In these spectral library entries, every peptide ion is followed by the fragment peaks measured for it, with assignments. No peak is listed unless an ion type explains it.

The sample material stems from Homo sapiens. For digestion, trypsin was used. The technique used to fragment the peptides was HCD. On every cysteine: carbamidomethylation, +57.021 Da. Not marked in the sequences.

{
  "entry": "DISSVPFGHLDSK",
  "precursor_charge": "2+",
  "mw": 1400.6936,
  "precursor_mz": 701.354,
  "data": [[900.4568, 100.0, "y_8"], [201.1231, 73.5, "a_2"], [229.1183, 56.3, "b_2"], [385.1713, 28.0, "b_4-H2O"], [667.3194, 20.9, "int. PFGHLD"], [129.1023, 16.3, "y_1-H2O"], [450.7321, 14.8, "y_8++"], [147.1126, 13.3, "y_1"], [234.1443, 12.5, "y_2"], [552.2933, 12.2, "int. PFGHL"], [1173.5906, 11.7, "y_11"], [882.4451, 10.3, "y_8-H2O"], [439.2074, 9.8, "int. PFGH"], [298.1396, 9.0, "b_3-H2O"], [656.3376, 8.7, "y_6"], [110.0715, 8.7, "imm H"], [316.1492, 8.5, "b_3"], [130.0862, 7.8, "y_1-NH3"], [484.2424, 7.6, "b_5-H2O"], [1086.5553, 6.5, "y_10"]]
}
Confidence: 99%

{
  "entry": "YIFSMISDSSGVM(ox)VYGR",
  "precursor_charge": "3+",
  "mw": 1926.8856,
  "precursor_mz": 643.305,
  "data": [[249.1608, 100.0, "a_2"], [641.3105, 65.0, "y_5"], [136.0764, 62.3, "imm Y"], [577.3112, 51.5, "y_5-CH4SO"], [494.2741, 50.2, "y_4"], [395.2054, 46.0, "y_3"], [277.1557, 38.8, "b_2"], [797.4041, 28.1, "y_7"], [1173.5320, 27.3, "y_11"], [733.4001, 25.0, "y_7-CH4SO"], [232.1411, 24.2, "y_2"], [348.1397, 18.6, "int. FSM-H2O"], [120.0817, 15.0, "imm F"], [971.4709, 14.9, "y_9"], [884.4428, 14.7, "y_8"], [175.1203, 14.0, "y_1"], [321.1587, 11.4, "y_5++"], [820.4319, 10.5, "y_8-CH4SO"], [624.2847, 10.2, "b_5-H2O"], [907.4667, 9.7, "y_9-CH4SO"], [740.3779, 9.7, "y_6"], [493.2490, 9.6, "b_4-H2O"], [235.1091, 9.3, "int. FS"], [366.1494, 9.1, "int. FSM"], [399.2098, 9.1, "y_7++"], [511.2574, 8.8, "b_4"], [755.3845, 8.7, "b_6"], [201.1246, 8.6, "int. IS"], [289.1607, 8.4, "y_5-CH4SO++"], [219.0803, 7.9, "int. SM"], [676.3809, 7.6, "y_6-CH4SO"]]
}
Confidence: 99%